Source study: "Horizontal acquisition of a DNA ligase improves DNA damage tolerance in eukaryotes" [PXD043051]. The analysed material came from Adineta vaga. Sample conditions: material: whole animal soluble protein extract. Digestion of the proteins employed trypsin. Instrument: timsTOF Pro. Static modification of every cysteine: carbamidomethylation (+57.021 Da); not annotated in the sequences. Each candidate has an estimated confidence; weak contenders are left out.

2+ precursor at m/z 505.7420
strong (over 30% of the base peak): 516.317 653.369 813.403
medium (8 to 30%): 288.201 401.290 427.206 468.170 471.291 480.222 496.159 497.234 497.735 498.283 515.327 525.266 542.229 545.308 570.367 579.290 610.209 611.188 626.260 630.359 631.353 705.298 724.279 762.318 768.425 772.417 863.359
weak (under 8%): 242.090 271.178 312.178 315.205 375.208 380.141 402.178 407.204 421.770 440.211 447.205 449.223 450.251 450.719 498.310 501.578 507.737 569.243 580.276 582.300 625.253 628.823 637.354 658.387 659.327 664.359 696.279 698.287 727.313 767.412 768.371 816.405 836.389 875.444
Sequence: QS(-h2o)CHDLLR
Confidence: favoured
Peak assignments:
271.178 → y2-NH3
288.201 → y2
401.290 → y3
407.204 → y6²⁺
497.234 → prec-NH3²⁺
498.310 → y4-H2O
516.317 → y4
610.209 → b5
653.369 → y5
813.403 → y6